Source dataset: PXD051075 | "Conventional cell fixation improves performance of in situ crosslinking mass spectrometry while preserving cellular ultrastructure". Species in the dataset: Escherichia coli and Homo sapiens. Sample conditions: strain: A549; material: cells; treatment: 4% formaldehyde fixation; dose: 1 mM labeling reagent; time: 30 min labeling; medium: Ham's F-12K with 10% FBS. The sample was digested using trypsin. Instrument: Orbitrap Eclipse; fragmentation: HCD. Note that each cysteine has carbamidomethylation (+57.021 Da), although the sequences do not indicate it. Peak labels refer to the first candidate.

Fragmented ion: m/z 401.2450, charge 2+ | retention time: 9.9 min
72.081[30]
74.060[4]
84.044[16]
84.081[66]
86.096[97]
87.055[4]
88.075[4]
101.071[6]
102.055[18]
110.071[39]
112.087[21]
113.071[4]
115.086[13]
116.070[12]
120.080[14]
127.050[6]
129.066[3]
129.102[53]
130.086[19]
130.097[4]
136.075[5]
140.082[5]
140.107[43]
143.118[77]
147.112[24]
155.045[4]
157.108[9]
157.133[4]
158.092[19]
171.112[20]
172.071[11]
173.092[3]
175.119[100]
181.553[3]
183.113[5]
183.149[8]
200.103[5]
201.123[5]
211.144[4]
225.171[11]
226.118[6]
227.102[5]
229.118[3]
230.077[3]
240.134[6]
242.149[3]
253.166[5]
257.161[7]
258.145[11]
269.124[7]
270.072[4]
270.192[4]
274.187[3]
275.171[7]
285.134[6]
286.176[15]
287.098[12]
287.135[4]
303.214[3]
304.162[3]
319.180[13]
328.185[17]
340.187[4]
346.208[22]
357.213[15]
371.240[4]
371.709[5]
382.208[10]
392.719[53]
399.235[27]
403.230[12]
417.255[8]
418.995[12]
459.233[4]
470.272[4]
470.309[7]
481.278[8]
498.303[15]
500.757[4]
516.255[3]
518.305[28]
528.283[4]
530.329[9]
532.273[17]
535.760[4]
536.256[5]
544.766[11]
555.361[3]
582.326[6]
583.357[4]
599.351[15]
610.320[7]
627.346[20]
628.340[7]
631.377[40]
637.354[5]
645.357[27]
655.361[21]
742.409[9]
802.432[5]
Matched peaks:
m/z 72.081: V immonium
m/z 74.060: T immonium
m/z 84.044: Q-NH3 immonium
m/z 84.081: K-NH3 immonium
m/z 101.071: Q immonium
m/z 129.102: y1-H2O
m/z 130.086: y1-NH3
m/z 143.118: a2
m/z 147.112: y1
m/z 171.112: b2
m/z 257.161: y2-H2O
m/z 258.145: y2-NH3
m/z 275.171: y2
m/z 346.208: y3
m/z 357.213: y6-NH3^2+
m/z 530.329: y4
m/z 631.377: y5
Candidates, best first:
#1 AVTK[+56.0262]AQK (favoured, 75%)
Neutral mass: 800.475 Da